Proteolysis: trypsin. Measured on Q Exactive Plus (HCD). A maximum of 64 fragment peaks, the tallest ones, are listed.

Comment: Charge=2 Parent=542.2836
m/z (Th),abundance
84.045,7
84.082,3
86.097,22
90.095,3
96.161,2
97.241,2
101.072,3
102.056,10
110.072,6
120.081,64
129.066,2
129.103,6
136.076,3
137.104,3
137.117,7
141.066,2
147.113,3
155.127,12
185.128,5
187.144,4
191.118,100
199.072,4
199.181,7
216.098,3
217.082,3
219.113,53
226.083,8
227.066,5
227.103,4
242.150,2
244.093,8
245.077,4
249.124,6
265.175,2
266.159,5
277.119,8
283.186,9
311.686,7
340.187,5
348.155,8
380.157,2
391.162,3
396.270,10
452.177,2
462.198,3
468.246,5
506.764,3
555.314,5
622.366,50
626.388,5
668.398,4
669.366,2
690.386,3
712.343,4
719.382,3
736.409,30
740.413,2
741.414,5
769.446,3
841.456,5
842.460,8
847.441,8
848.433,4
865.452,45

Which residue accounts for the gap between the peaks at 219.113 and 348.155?
It works out to 129.042, which fits glutamate (E) (residue mass 129.043).

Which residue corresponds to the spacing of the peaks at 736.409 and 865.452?
The distance between the peaks is 129.043, which fits the residue mass of glutamate (E), 129.043.

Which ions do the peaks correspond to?
155.127 y1 +K(+8.01), 283.186 y2 +Q, 396.270 y3 +L, 622.366 y5 +PE, 311.686 y5++, 736.409 y6 +N, 865.452 y7 +E, 506.764 y8++ +F, 219.113 b2 +AF, 348.155 b3 +E, 462.198 b4 +N, 137.117 y1-H2O, 265.175 y2-H2O, 266.159 y2-NH3, 719.382 y6-NH3, 847.441 y7-H2O, 848.433 y7-NH3, 191.118 a2, 216.098 int(EN-CO), 226.083 int(EN-H2O), 227.103 int(PE), 242.150 int(LQ), 244.093 int(EN), 249.124 int(FE-CO), 277.119 int(FE), 340.187 int(PEL), 391.162 int(FEN), 468.246 int(PELQ), 84.045 imm E-H2O, 86.097 imm L/I, 101.072 imm Q, 102.056 imm E, 120.081 imm F

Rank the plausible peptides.
AFENPELQK(+8.01), probability 99%

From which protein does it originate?
Tyrosine--tRNA ligase (TyrRS, Q9VV60), residues 329 to 337.